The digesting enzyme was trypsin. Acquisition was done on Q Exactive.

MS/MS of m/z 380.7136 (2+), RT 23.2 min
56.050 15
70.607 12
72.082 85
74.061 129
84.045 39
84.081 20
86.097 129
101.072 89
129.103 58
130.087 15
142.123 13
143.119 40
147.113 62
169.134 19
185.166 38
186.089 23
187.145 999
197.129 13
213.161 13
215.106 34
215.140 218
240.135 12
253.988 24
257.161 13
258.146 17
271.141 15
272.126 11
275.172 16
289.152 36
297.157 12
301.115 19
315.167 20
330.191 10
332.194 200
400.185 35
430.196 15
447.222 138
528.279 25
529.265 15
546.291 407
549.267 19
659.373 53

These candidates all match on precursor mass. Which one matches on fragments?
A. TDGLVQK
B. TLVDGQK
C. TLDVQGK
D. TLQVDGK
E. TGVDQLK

B, peptide TLVDGQK. Matched b and y fragment ions: 4 for A, 8 for B, 6 for C, 5 for D and 4 for E.

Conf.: 0.99
Fragment matches: 147.113 y1; 275.172 y2; 332.194 y3; 447.222 y4; 546.291 y5; 659.373 y6; 330.191 y6++; 215.140 b2; 129.103 y1-H2O; 130.087 y1-NH3; 257.161 y2-H2O; 258.146 y2-NH3; 315.167 y3-NH3; 430.196 y4-NH3; 215.106 y4-H2O++; 528.279 y5-H2O; 529.265 y5-NH3; 197.129 b2-H2O; 74.061 a1; 187.145 a2; 185.166 int(LV-CO); 186.089 int(GQ); 213.161 int(LV); 272.126 int(VDG); 301.115 int(DGQ); 400.185 int(VDGQ); 72.082 imm. V; 84.045 imm. Q-NH3; 84.081 imm. K-NH3; 86.097 imm. L/I; 101.072 imm. Q